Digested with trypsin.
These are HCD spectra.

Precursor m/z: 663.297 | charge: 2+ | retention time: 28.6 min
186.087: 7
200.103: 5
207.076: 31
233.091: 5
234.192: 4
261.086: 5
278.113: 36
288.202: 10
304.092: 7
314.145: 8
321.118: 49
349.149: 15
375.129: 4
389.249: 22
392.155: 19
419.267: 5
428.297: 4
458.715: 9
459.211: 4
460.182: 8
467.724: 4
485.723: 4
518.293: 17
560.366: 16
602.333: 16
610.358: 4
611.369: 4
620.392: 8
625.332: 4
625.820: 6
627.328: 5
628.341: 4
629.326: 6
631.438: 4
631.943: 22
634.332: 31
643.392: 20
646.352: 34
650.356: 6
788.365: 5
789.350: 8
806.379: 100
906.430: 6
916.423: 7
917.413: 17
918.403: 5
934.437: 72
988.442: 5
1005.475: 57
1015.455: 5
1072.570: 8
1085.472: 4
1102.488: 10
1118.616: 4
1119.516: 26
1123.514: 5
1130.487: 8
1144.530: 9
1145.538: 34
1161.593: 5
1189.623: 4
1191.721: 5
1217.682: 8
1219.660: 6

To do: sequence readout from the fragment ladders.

With a charge of 2+, the precursor at m/z 663.297 amounts to 1324.579 Da as a neutral molecule.

The y series is read from the C-terminus and starts from water plus a proton (19.018):
y2 288.202: +269.184 = a gap that fits L/I + R (order open)
y3 389.249: +101.047 = T
y4 518.293: +129.044 = E
y5 646.352: +128.059 = Q
y6 806.379: +160.027 = C(+57.02)
y7 934.437: +128.058 = Q
y8 1005.475: +71.038 = A
y9 1119.516: +114.041 = N
Step from the final y ion to the whole peptide (MH+): 206.07 = Y with the terminal +43.01

With a proton (1.007) as the starting point, the b ladder from the N-terminus reads:
b1 207.076: +206.069 = Y with the terminal +43.01
b2 321.118: +114.042 = N
b3 392.155: +71.037 = A

What the steps support is (+43.01)-YNAQC(+57.02)QET[269.184]; they leave the rest open.

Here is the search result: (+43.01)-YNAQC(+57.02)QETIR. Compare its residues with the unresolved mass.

269.184 = IR (calculated 269.185)
The whole peptide comes to 1324.583 Da, against 1324.579 measured.

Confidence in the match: firm, 99%
Explained peaks: 186.087 [int. NA]; 200.103 [int. AQ]; 207.076 [b1]; 288.202 [y2]; 304.092 [b2-NH3]; 314.145 [int. NAQ]; 321.118 [b2]; 375.129 [b3-NH3]; 389.249 [y3]; 392.155 [b3]; 458.715 [y7-H2O++]; 459.211 [y7-NH3++]; 467.724 [y7++]; 518.293 [y4]; 628.341 [y5-H2O]; 629.326 [y5-NH3]; 646.352 [y5]; 788.365 [y6-H2O]; 789.350 [y6-NH3]; 806.379 [y6]; 916.423 [y7-H2O]; 917.413 [y7-NH3]; 934.437 [y7]; 988.442 [y8-NH3]; 1005.475 [y8]; 1102.488 [y9-NH3]; 1119.516 [y9]